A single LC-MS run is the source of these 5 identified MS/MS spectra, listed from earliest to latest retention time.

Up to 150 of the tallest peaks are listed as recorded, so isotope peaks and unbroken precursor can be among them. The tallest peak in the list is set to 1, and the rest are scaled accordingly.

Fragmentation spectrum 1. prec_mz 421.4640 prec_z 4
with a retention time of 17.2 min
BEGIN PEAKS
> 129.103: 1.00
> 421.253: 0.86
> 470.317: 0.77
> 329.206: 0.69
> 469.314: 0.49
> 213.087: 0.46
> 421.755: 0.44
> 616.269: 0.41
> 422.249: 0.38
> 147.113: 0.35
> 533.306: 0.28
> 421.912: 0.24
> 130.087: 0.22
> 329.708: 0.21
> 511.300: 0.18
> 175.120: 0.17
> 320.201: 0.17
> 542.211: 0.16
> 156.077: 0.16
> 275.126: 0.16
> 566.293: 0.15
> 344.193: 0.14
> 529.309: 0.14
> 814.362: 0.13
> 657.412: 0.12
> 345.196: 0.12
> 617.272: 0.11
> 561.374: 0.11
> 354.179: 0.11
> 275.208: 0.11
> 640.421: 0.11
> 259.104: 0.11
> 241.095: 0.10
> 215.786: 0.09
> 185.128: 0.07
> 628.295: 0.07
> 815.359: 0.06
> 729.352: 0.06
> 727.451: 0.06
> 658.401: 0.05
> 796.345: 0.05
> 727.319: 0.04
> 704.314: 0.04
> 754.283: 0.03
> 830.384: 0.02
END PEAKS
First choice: SGKPEEADPDPREKK - 90%
Fragment assignments: y1 at 147.113; y2 at 275.208; y5 at 657.412; y5++ at 329.206; b6 at 628.295; b8 at 814.362; y1-H2O at 129.103; y1-NH3 at 130.087; y5-H2O++ at 320.201; b8-H2O at 796.345; int. PREK at 511.300; int. PEEAD at 542.211; y5++ M+1 at 329.708; b8 M+1 at 815.359

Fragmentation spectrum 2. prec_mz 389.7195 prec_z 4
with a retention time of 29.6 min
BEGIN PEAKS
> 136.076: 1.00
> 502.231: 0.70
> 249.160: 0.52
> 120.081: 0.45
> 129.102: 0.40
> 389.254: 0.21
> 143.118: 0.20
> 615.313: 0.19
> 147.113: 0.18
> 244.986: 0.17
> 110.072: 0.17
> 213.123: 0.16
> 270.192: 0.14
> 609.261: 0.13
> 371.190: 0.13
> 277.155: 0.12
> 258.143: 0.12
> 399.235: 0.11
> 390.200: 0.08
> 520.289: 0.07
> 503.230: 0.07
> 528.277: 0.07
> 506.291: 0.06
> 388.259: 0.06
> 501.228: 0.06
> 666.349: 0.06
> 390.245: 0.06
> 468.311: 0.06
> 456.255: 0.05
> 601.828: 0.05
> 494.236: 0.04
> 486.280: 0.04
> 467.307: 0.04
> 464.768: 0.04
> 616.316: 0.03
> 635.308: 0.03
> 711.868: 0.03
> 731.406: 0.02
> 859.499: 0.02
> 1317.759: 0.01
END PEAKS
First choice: RLEELRNQELQK - 90%
Fragment assignments: y1 at 147.113; b2 at 270.192; b3 at 399.235; b4 at 528.277; b7++ at 456.255; b8++ at 520.289; y1-H2O at 129.102; y2-NH3 at 258.143

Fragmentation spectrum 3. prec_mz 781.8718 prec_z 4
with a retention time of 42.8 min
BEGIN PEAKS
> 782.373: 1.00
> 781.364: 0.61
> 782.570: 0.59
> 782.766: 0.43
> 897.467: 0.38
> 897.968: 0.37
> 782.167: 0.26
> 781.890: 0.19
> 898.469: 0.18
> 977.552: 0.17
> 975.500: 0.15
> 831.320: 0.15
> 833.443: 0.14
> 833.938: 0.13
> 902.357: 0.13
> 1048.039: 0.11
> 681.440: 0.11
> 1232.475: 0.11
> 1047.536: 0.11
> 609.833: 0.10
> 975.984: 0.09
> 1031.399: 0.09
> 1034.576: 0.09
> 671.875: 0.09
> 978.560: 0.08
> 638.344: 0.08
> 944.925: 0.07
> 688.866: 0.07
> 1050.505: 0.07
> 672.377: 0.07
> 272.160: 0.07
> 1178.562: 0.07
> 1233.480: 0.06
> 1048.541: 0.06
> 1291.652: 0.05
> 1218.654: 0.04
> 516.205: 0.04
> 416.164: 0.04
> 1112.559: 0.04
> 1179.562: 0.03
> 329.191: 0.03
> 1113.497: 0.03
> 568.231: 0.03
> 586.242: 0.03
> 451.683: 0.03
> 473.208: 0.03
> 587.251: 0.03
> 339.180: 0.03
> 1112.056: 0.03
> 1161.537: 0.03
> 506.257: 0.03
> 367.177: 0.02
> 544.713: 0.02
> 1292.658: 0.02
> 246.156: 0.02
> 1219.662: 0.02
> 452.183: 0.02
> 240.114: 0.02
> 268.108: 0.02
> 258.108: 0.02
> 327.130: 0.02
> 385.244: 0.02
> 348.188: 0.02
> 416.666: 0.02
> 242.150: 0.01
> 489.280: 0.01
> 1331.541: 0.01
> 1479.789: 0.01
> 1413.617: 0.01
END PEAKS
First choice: RSGGDGGDEAEGSGVGAGEGETVQHFPLARPK - 90%
Fragment assignments: y6 at 681.440; y13 at 1479.789; y15++ at 833.443; y17++ at 897.467; y19++ at 975.500; y21++ at 1047.536; y22++ at 1112.056; b5 at 473.208; b9 at 831.320; b9++ at 416.164; b10 at 902.357; b10++ at 451.683; b11 at 1031.399; b11++ at 516.205; b12++ at 544.713; b14 at 1232.475; b15 at 1331.541; int. AEG at 258.108; b9++ M+1 at 416.666; b10++ M+1 at 452.183; y15++ M+1 at 833.938; y17++ M+1 at 897.968; y17++ M+2 at 898.469; y21++ M+1 at 1048.039; y21++ M+2 at 1048.541; y22++ M+1 at 1112.559; b14 M+1 at 1233.480

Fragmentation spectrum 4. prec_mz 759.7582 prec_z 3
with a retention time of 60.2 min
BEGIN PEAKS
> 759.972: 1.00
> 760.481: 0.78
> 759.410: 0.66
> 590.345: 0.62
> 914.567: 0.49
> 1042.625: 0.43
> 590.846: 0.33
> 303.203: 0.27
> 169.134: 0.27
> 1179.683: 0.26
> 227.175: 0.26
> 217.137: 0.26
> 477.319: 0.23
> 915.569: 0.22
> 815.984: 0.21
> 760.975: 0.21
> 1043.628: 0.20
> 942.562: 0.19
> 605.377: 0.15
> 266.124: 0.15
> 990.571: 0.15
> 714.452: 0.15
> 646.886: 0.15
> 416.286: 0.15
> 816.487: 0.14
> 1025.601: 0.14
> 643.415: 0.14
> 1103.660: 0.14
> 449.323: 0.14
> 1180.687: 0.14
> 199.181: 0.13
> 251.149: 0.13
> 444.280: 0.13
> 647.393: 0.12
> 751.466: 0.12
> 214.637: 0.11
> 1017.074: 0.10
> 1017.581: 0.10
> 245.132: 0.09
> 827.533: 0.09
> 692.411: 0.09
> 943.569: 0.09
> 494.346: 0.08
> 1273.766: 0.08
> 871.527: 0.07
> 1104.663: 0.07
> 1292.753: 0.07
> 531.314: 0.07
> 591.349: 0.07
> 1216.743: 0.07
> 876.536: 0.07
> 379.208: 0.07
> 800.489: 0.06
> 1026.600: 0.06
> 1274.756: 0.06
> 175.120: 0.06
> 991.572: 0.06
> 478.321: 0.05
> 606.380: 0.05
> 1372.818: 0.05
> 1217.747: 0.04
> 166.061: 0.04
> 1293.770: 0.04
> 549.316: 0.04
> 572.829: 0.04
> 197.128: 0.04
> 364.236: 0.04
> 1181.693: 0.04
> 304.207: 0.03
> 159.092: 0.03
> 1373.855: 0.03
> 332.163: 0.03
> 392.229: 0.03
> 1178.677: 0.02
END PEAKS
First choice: LMSTVDPKLNHVAAGLVSPSLK - 90%
Fragment assignments: y4 at 444.280; y5 at 531.314; y8 at 800.489; y9 at 871.527; y10 at 942.562; y12 at 1178.677; y16++ at 815.984; y20++ at 1017.074; b2 at 245.132; b3 at 332.163; y8-NH3++ at 392.229; a2 at 217.137; y16++ M+1 at 816.487; y10 M+1 at 943.569; y20++ M+1 at 1017.581
Likely co-fragmented peptide: LLIHQSLAGGIIGVK (2+, m/z 759.97): b2 at 227.175; y3 at 303.203; y4 at 416.286; b4 at 477.319; b5 at 605.377; y7 at 643.415; b6 at 692.411; y8 at 714.452; y9 at 827.533; b8 at 876.536; y10 at 914.567; b10 at 990.571; y11 at 1042.625; b11 at 1103.660; y12 at 1179.683; b12 at 1216.743; b13 at 1273.766

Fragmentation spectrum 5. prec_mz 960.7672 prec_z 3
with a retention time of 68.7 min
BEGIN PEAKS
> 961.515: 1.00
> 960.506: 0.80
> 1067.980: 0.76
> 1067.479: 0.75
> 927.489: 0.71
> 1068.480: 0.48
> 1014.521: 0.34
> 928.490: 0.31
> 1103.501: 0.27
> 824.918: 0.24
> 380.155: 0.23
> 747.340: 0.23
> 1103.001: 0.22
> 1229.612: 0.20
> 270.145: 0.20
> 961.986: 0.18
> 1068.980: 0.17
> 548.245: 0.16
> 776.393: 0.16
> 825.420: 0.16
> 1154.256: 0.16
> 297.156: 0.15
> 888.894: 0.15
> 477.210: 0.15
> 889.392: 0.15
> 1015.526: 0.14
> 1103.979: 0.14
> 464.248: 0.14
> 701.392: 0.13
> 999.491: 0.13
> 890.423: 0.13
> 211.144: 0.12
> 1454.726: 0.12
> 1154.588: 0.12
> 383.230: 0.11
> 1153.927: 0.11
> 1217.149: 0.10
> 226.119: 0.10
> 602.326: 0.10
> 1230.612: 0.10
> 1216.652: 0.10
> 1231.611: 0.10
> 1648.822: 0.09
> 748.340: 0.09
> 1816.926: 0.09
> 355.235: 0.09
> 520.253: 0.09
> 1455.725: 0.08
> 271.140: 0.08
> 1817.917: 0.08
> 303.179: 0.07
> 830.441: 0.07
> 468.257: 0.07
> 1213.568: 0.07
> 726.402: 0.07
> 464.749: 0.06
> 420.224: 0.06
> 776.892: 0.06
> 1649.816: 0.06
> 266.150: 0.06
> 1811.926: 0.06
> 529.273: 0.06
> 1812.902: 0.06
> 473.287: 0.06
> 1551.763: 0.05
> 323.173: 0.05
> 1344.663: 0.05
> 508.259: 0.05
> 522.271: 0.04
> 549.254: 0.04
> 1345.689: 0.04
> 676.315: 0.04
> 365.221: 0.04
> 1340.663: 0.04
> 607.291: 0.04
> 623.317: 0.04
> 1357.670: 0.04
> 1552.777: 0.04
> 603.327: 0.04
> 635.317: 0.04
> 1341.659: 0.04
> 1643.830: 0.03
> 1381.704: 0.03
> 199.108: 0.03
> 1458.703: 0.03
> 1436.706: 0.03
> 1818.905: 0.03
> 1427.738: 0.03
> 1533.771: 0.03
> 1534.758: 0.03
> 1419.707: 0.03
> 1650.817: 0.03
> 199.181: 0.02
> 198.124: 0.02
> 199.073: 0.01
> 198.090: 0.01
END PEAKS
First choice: [Gln->pyro-Glu]-QGPGGPAQAPPYPGMNRTDDMMVPEQR - 90%
Fragment assignments: y2 at 303.179; y4 at 529.273; y7 at 890.423; y15++ at 888.894; y18++ at 1067.479; y19++ at 1103.001; b5 at 380.155; b6 at 477.210; b7 at 548.245; b9 at 747.340; a7 at 520.253; int. GPA at 226.119; int. APP at 266.150; int. AQA at 271.140; int. PAQ at 297.156; b7 M+1 at 549.254; b9 M+1 at 748.340; y15++ M+1 at 889.392; y18++ M+1 at 1067.980; y18++ M+2 at 1068.480; y18++ M+3 at 1068.980; y19++ M+1 at 1103.501
Likely co-fragmented peptide: TAPLPPAGQATTFQMTLNGKPAPPPQSQSPEVEQLGR (4+, m/z 961.25): b3 at 270.145; b4 at 383.230; y4 at 473.287; y5 at 602.326; y6 at 701.392; y7 at 830.441; y8 at 927.489; y9 at 1014.521; y11 at 1229.612; y12 at 1357.670; b14 at 1381.704; y13 at 1454.726; y15 at 1648.822; y17 at 1816.926

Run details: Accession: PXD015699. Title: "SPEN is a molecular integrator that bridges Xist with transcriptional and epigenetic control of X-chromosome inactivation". The specimen is from Mus musculus. The study asks how the Xist-binding protein SPEN mediates gene silencing during X-chromosome loss of activity in mouse embryos and embryonic stem cells. Proteomics after GFP-trap pull-down from nuclear extracts was used to identify protein partners of SPEN's SPOC domain. Sample details: material: nuclear extract; extract: GFP-trap immunoprecipitate. Digestion enzyme: trypsin. Instrument: Q Exactive HF-X; fragmentation: HCD.